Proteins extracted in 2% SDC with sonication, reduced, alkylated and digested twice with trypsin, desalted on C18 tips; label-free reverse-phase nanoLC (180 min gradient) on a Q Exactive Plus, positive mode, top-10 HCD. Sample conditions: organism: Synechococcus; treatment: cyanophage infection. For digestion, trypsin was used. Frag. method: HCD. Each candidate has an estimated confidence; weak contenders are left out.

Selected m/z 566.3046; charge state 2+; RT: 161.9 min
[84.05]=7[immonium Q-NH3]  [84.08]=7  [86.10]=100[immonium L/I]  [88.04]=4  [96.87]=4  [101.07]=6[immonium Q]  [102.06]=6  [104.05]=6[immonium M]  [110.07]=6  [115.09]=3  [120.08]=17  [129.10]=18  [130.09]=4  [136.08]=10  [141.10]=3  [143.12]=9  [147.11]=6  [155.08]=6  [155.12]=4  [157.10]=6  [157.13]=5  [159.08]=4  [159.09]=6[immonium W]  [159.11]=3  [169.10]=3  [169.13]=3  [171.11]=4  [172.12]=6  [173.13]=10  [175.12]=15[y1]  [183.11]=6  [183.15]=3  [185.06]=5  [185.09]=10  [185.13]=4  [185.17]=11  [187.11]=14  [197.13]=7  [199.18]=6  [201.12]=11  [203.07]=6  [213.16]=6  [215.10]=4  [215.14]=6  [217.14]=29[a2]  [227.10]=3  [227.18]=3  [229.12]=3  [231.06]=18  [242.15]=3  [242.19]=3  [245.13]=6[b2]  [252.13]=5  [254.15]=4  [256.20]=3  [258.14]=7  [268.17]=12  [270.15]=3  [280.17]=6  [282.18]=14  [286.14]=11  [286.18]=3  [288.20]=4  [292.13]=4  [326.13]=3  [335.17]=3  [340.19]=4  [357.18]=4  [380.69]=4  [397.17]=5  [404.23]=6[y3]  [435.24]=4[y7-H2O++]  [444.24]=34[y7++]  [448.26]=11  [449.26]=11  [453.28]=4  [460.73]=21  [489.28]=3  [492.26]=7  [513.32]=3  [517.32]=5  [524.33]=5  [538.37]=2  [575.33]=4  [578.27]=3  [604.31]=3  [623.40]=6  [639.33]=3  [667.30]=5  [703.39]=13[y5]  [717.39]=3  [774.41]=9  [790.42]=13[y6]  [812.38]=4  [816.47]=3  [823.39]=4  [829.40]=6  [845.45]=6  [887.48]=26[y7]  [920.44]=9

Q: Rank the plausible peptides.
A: {"MLPSWLTQR": 0.99}

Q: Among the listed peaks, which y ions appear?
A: y1, y3, y5, y6 and y7.